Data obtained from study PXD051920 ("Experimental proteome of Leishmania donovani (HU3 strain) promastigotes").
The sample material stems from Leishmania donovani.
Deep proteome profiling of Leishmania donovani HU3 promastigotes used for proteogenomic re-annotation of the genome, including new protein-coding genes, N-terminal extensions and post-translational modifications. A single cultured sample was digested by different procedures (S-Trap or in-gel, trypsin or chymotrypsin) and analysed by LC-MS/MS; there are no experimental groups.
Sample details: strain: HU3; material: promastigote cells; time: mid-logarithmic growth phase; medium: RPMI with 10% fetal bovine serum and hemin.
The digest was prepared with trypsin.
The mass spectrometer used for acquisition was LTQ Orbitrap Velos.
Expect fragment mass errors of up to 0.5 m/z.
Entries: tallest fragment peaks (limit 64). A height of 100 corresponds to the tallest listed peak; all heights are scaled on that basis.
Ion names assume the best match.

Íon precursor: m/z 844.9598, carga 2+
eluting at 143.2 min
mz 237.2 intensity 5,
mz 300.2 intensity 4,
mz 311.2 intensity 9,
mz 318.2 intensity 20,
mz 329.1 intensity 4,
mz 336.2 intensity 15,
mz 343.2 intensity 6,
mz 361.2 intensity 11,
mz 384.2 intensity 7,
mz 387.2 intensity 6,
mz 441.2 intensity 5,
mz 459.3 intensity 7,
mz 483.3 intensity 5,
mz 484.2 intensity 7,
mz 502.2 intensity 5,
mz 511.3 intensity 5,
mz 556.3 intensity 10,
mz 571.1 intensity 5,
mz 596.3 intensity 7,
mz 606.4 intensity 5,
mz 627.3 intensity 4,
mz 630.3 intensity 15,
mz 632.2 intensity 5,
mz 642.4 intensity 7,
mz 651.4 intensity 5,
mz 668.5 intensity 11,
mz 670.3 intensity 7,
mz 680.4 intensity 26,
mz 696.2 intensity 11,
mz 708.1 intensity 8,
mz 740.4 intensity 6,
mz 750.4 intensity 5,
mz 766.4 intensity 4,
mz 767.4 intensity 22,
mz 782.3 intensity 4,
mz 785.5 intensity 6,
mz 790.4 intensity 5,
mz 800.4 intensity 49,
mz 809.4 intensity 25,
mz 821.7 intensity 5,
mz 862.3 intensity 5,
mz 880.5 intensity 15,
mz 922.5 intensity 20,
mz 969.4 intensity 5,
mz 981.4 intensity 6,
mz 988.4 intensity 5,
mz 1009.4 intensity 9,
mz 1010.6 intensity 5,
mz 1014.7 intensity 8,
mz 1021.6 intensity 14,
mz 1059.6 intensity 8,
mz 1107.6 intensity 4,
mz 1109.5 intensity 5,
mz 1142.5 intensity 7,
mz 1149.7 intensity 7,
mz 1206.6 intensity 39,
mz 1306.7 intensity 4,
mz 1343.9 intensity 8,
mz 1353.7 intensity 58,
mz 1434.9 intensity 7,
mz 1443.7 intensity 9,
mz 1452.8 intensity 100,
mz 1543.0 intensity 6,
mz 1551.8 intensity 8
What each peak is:
* 237.2 = b(2)
* 318.2 = b(3)-18
* 336.2 = b(3)
* 384.2 = b(7)(2+)
* 483.3 = b(4)
* 511.3 = y(9)(2+)
* 651.4 = b(6)-17
* 668.5 = b(6) or y(12)-18(2+)
* 680.4 = y(6)
* 750.4 = b(7)-17
* 767.4 = b(7)
* 809.4 = y(7)
* 880.5 = b(8)
* 922.5 = y(8)
* 1009.4 = b(9)
* 1021.6 = y(9)
* 1149.7 = y(10)
* 1206.6 = y(11)
* 1353.7 = y(12)
* 1434.9 = y(13)-18
* 1443.7 = b(13)
* 1452.8 = y(13)
* 1551.8 = y(14)
Ranked matches:
  HVVFGQVLEGYDVVK (99%)
Mods: none
Theoretical neutral mass: 1687.8934 Da
Matched intensity: 59%
Backbone bonds with an ion: 10 of 14
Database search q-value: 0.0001
Stretches of unproven order: G10-V13, V14-K15